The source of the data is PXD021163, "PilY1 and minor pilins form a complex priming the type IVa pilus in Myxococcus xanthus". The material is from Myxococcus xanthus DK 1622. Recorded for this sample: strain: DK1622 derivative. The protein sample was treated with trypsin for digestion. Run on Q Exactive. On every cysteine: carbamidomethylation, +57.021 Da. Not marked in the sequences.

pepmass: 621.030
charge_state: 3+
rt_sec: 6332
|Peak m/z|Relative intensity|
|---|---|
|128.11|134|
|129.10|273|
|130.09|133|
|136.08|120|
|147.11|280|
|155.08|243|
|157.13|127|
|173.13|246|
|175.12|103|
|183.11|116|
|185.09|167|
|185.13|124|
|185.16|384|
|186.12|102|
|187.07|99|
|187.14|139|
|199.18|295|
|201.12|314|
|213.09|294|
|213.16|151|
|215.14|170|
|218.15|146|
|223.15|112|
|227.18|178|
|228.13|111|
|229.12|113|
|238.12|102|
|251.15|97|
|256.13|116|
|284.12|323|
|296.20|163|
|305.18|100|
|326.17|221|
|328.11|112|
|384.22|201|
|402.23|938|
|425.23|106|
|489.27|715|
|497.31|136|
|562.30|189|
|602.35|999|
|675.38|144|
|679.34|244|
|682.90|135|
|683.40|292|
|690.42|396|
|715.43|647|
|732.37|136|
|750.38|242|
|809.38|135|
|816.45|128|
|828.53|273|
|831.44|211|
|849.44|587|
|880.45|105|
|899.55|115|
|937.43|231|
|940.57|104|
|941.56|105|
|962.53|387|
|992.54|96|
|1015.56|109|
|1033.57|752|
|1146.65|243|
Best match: ELGLHEAVLALLLSPSAK
How sure: very strong, 99%
Close rivals: -
Formula: C85H145N21O25 | Calculated mass: 1860.0720 Da | Explained intensity: 67% | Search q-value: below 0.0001 | Protein match: Uncharacterized protein (MXAN_0144, Q1DFZ6) | Organism: Myxococcus xanthus | Order not fixed by the main ion series: E1-E6
Fragment annotation: 147.11 y_1, 218.15 y_2, 305.18 y_3, 402.23 y_4, 489.27 y_5, 602.35 y_6, 715.43 y_7, 828.53 y_8, 899.55 y_9, 679.34 b_6, 750.38 b_7, 849.44 b_8, 962.53 b_9, 1033.57 b_10, 1146.65 b_11, 129.10 y_1-H2O, 130.09 y_1-NH3, 201.12 y_2-NH3, 384.22 y_4-H2O, 732.37 b_7-H2O, 831.44 b_8-H2O, 1015.56 b_10-H2O, 215.14 a_2, 157.13 int. LA-CO, 185.09 int. SP, 185.13 int. LA, 185.16 int. VL-CO, 199.18 int. LL-CO, 213.16 int. VL, 223.15 int. LH-CO, 227.18 int. LL, 238.12 int. PSA-H2O, 251.15 int. LH, 256.13 int. PSA